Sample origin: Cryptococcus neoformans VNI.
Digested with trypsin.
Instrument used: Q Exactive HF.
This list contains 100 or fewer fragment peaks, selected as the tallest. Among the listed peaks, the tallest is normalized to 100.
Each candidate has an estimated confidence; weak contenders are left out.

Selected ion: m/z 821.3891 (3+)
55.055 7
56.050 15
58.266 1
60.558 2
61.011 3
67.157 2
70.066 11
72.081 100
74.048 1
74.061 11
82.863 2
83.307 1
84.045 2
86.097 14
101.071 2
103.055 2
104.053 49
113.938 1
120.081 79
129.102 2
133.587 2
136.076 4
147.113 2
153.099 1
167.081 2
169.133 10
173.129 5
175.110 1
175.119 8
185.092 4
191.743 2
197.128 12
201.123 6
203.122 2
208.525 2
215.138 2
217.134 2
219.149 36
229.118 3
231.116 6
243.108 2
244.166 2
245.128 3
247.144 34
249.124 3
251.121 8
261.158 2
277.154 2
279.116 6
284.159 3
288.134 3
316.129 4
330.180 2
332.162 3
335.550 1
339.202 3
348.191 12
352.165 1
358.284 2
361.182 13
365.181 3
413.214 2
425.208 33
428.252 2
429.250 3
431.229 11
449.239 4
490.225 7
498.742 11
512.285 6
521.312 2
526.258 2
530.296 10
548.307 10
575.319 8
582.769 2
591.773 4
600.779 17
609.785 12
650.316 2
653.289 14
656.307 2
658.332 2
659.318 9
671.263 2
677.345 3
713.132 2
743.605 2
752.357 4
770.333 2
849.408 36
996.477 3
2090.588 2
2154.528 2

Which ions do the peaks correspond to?
- 70.066: immonium P
- 72.081: immonium V
- 74.061: immonium T
- 84.045: immonium E-H2O
- 101.071: immonium Q
- 104.053: immonium M
- 120.081: immonium F
- 136.076: immonium Y
- 169.133: internal PV-CO
- 173.129: internal TV-CO
- 175.119: y1
- 197.128: internal PV
- 201.123: internal TV
- 203.122: internal VM-CO
- 217.134: internal FP-CO
- 219.149: a2
- 229.118: internal VE
- 231.116: internal VM
- 243.108: internal NQ
- 245.128: internal FP
- 247.144: b2
- 249.124: internal FT
- 251.121: internal MF-CO
- 279.116: internal MF
- 330.180: b3-H2O
- 332.162: internal TVM
- 348.191: b3
- 361.182: y3
- 425.208: y7^2+
- 431.229: b4-H2O
- 449.239: b4
- 490.225: y4
- 498.742: y8^2+
- 530.296: b5-H2O
- 548.307: b5
- 653.289: y5
- 677.345: b6
- 752.357: y6
- 849.408: y7
- 996.477: y8

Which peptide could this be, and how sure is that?
  VFTTVEDNQTTVMFPVYEGER - secure

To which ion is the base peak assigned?
Identity of m/z 72.081: immonium V - the immonium ion of valine.

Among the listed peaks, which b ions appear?
b2, b3, b4, b5 and b6.